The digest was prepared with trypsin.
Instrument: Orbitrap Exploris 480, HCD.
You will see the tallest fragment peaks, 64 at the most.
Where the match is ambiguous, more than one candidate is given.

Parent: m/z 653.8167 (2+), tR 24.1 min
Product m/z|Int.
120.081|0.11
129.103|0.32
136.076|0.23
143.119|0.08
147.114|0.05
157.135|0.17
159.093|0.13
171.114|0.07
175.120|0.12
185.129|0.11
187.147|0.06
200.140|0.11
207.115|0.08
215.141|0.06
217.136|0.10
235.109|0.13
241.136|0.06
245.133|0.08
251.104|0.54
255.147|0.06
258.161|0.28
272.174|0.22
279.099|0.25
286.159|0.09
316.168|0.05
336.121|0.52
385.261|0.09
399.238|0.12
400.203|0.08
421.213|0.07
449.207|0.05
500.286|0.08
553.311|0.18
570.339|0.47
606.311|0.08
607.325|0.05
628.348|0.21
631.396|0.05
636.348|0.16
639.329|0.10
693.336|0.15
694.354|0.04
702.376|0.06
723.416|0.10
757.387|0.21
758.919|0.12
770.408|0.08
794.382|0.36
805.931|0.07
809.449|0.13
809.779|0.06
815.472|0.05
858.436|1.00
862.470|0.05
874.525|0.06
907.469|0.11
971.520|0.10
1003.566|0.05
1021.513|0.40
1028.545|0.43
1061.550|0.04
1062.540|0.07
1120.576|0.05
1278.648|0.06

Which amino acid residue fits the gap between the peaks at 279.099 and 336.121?
The gap amounts to 57.022; the matching residue is glycine (G) at residue mass 57.021.

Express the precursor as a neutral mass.
Evaluating 2 × (m/z − 1.00728) gives 1305.619 Da.

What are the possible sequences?
DYGITEQDIPR [probable]

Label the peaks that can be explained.
136.076,immonium Y
143.119,int(GI-CO)
171.114,int(GI)
175.120,y1
187.147,int(IT-CO)
215.141,int(IT)
251.104,a2
255.147,y2-NH3
272.174,y2
279.099,b2
336.121,b3
385.261,y3
421.213,y7-NH3++
449.207,b4
500.286,y4
628.348,y5
757.387,y6
858.436,y7
971.520,y8
1028.545,y9

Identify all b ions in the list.
b2, b3 and b4.

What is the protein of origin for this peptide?
Alcohol dehydrogenase (DEACI_1273, A0A8S0X475), residues 350 to 360.